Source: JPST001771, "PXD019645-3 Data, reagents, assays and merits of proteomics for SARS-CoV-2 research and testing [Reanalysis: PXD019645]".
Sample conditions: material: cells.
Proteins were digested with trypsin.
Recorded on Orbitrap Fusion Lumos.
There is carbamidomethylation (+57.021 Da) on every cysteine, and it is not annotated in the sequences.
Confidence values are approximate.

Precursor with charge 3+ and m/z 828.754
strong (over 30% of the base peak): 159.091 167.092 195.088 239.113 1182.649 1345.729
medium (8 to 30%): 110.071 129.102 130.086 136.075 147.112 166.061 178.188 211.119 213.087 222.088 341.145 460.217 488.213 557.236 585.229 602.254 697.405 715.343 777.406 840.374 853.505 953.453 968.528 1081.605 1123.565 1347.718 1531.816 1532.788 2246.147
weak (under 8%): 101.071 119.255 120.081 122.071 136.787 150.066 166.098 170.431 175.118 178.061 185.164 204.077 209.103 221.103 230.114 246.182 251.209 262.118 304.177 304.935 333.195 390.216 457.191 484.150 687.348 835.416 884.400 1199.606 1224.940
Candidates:
1) THPDQFNLWYTLDRPPIGWK | very high, 99%
PTMs: none; Elemental formula: C118H166N30O30; Explained intensity: 65%; Bond coverage: 12 of 19; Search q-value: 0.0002; Measured neutral mass: 2483.240 Da
Interpreted peaks: 101.071 = immonium Q, 110.071 = immonium H, 120.081 = immonium F, 129.102 = y1-H2O, 130.086 = y1-NH3, 136.075 = immonium Y, 147.112 = y1, 159.091 = immonium W, 211.119 = a2, 213.087 = internal PD, 221.103 = b2-H2O, 239.113 = b2, 262.118 = internal FN, 333.195 = y2, 341.145 = internal PDQ, 390.216 = y3, 488.213 = internal PDQF, 602.254 = internal PDQFN, 697.405 = y6, 715.343 = internal PDQFNL, 840.374 = b7, 853.505 = y7, 953.453 = b8, 968.528 = y8, 1081.605 = y9, 1123.565 = y18 2+, 1182.649 = y10, 1345.729 = y11, 1531.816 = y12, 2246.147 = y18